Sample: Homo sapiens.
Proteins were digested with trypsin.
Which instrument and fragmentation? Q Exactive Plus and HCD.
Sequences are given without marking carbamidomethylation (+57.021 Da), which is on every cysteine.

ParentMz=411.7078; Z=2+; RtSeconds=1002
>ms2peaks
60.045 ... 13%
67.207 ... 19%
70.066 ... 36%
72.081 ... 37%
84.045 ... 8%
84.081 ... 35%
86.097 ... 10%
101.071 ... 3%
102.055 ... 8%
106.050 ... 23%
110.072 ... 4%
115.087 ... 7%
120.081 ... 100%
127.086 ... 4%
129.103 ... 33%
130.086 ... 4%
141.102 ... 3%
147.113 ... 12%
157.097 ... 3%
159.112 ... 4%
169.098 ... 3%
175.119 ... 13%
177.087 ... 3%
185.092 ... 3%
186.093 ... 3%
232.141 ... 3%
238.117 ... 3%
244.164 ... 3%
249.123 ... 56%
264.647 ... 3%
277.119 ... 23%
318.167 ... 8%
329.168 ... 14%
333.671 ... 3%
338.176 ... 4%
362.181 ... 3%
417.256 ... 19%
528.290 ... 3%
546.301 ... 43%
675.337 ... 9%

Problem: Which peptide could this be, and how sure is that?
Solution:
  FEEGKGR - 0.99

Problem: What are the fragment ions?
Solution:
* 84.045 = E-18 immonium
* 84.081 = K-17 immonium
* 102.055 = E immonium
* 120.081 = F immonium
* 175.119 = y1
* 232.141 = y2
* 249.123 = a2
* 264.647 = y5-18^2
* 277.119 = b2
* 329.168 = y6-18^2
* 338.176 = y6^2
* 417.256 = y4
* 528.290 = y5-18
* 546.301 = y5
* 675.337 = y6

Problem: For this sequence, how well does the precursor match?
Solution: The deviation from the calculated m/z of 411.7089 is -2.6 ppm.

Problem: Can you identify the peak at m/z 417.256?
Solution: The annotation at m/z 417.256 is y4, which stands for the last 4 residues (GKGR), charge 1+.